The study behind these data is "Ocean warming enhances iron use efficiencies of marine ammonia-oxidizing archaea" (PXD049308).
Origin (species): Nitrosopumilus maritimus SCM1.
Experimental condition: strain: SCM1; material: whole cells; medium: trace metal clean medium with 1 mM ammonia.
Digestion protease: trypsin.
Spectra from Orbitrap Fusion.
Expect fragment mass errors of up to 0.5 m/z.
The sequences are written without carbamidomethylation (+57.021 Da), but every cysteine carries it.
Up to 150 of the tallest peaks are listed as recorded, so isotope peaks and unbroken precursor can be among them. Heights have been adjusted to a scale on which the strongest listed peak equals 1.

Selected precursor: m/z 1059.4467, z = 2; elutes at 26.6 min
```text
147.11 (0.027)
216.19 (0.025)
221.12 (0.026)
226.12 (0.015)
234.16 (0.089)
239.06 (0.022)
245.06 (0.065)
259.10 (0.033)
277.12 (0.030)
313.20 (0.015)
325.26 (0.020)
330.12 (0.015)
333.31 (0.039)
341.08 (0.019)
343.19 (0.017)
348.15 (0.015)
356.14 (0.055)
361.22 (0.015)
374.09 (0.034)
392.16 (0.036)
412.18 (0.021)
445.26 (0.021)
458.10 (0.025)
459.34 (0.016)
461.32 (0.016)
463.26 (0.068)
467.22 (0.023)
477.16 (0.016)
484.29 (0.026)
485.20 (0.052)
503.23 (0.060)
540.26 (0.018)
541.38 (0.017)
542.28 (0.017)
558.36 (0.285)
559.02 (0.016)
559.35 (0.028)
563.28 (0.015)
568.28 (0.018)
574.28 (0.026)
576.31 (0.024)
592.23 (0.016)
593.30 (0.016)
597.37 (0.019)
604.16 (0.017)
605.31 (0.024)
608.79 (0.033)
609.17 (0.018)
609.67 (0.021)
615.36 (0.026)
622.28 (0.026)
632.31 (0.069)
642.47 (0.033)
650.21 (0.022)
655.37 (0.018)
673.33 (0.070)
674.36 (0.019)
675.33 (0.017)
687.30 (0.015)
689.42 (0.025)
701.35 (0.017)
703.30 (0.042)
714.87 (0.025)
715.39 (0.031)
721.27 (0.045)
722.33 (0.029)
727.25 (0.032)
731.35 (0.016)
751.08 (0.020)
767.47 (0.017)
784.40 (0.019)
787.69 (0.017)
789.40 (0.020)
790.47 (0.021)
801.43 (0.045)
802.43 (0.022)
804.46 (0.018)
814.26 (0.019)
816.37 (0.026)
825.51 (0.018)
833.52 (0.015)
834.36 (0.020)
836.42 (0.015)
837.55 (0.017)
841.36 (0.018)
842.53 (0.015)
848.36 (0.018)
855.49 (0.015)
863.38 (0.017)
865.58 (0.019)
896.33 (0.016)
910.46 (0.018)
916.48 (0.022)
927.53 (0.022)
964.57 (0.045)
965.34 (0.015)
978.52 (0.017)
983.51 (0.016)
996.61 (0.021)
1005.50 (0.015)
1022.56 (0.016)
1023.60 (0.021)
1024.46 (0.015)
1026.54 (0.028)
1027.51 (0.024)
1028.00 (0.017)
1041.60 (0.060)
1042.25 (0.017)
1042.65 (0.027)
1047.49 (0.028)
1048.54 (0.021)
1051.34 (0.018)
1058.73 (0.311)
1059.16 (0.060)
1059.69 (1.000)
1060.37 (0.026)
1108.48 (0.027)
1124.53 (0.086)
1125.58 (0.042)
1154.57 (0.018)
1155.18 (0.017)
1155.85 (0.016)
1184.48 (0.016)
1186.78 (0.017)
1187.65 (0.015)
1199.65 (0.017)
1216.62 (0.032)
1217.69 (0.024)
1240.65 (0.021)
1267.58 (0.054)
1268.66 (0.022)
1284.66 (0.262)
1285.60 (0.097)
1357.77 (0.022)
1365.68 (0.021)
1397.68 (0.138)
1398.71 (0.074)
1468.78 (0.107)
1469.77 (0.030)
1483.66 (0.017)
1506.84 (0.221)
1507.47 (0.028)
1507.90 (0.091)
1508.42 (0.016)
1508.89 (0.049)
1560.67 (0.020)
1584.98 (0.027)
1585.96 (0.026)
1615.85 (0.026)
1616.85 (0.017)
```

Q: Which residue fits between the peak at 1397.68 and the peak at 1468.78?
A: The spacing of 71.10 matches alanine (A), whose residue mass is 71.04.

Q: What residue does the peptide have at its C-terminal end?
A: Lysine, K.

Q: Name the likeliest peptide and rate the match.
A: EEDEFALCCYQDPQVSK 0.99

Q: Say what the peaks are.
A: {"147.11": "y1", "216.19": "y2-H2O", "234.16": "y2", "259.10": "b2", "333.31": "y3", "356.14": "b3-H2O", "374.09": "b3", "461.32": "y4", "485.20": "b4-H2O", "503.23": "b4", "558.36": "y5", "622.28": "a5", "632.31": "b5-H2O", "650.21": "b5", "655.37": "y6-H2O", "673.33": "y6", "674.36": "y6 iso1", "703.30": "b6-H2O", "721.27": "b6", "784.40": "y7-NH3", "801.43": "y7", "802.43": "y7 iso1", "816.37": "b7-H2O", "834.36": "b7", "964.57": "y8", "1124.53": "y9", "1125.58": "y9 iso1", "1154.57": "b9", "1267.58": "y10-NH3", "1268.66": "y10-NH3 iso1", "1284.66": "y10", "1285.60": "y10 iso1", "1397.68": "y11", "1398.71": "y11 iso1", "1468.78": "y12", "1469.77": "y12 iso1", "1560.67": "b12", "1615.85": "y13", "1616.85": "y13 iso1"}

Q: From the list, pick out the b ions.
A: b2, b3, b4, b5, b6, b7, b9 and b12.